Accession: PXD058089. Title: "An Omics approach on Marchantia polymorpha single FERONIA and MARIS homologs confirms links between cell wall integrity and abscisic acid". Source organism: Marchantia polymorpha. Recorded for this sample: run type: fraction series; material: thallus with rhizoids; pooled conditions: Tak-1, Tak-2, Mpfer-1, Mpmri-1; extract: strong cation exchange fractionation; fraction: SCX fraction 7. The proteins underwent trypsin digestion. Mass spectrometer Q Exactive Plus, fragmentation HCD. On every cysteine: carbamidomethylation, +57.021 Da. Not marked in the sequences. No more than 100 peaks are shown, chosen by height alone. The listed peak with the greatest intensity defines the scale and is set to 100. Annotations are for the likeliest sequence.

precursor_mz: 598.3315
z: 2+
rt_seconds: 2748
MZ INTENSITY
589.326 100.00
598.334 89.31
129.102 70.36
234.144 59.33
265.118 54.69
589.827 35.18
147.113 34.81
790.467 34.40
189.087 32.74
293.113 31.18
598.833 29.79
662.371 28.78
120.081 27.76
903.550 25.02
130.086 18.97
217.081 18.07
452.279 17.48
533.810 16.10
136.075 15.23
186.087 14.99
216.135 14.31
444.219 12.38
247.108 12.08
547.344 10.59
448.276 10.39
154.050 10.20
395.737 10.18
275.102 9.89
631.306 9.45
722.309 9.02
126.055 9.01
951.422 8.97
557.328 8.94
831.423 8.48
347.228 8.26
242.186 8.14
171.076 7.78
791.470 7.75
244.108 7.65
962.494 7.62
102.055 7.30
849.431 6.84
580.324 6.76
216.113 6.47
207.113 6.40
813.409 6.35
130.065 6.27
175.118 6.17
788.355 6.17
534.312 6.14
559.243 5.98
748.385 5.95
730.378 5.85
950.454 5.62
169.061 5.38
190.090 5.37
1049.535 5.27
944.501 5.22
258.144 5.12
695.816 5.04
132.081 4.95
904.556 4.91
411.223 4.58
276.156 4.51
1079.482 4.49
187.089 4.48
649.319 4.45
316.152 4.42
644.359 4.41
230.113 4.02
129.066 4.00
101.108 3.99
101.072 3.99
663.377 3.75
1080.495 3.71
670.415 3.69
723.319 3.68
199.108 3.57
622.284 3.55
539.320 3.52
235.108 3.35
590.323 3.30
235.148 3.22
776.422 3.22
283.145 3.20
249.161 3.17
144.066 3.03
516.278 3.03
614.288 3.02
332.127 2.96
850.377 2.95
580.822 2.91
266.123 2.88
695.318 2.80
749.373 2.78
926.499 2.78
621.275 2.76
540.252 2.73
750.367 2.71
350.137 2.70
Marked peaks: 101.108 (imm(K)), 102.055 (a1), 129.102 (y1-H2O), 130.086 (y1-NH3), 136.075 (imm(Y)), 147.113 (y1), 216.135 (y2-H2O), 234.144 (y2), 235.148 (y2 iso1), 242.186 (int. LK), 265.118 (a2), 266.123 (a2 iso1), 275.102 (b2-H2O), 293.113 (b2), 316.152 (int. DVT), 347.228 (y3), 395.737 (y7^2), 448.276 (y4), 452.279 (y8^2), 516.278 (b4-H2O), 533.810 (y9^2), 534.312 (y9^2 iso1), 547.344 (y5), 589.326 (precursor-H2O^2), 589.827 (precursor-H2O^2 iso1), 598.334 (precursor^2), 598.833 (precursor^2 iso1), 631.306 (b5-H2O), 644.359 (y6-H2O), 649.319 (b5), 662.371 (y6), 663.377 (y6 iso1), 730.378 (b6-H2O), 748.385 (b6), 790.467 (y7), 791.470 (y7 iso1), 831.423 (b7-H2O), 849.431 (b7), 903.550 (y8), 904.556 (y8 iso1), 944.501 (b8-H2O)
Sequence: EYLKDVTISK, 0.99
Molecular formula: C54H90N12O18
Matched intensity: 69%
Backbone bonds with an ion: 9 of 9
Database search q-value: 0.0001
Protein's organism: Marchantia polymorpha
Observed mass: 1194.648 Da
Residues whose order the peaks leave open: none